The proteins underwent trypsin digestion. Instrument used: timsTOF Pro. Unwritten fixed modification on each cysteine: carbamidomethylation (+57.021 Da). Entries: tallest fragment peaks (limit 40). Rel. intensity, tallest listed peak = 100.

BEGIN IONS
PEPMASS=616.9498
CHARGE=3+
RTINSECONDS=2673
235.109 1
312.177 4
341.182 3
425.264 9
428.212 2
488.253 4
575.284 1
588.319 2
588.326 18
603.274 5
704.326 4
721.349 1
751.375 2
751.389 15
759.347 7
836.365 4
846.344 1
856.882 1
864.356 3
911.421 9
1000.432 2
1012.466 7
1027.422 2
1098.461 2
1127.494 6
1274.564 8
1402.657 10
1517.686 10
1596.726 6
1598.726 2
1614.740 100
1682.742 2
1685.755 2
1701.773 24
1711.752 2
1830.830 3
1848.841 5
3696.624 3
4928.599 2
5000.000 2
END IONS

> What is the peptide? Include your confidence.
{"FSPDKFDTCYYIHR": "very strong"}

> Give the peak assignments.
  312.177 y2 +HR
  425.264 y3 +I
  588.326 y4 +Y
  751.389 y5 +Y
  911.421 y6 +C
  1012.466 y7 +T
  1127.494 y8 +D
  1274.564 y9 +F
  1402.657 y10 +K
  1517.686 y11 +D
  759.347 y11(2+)
  1614.740 y12 +P
  1701.773 y13 +S
  235.109 b2 +FS
  575.284 b5 +PDK
  1098.461 b9
  1596.726 y12-18
  1848.841 parent
  341.182 internal-PDK
  428.212 internal-SPDK
  488.253 internal-PDKF
  603.274 internal-PDKFD
  704.326 internal-PDKFDT

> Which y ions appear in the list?
y2, y3, y4, y5, y6, y7, y8, y9, y10, y11, y12 and y13.

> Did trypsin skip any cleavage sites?
n = 1; after K5.

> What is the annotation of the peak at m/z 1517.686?
That peak, m/z 1517.686, is y11: the last 11 residues (DKFDTCYYIHR), charge 1+.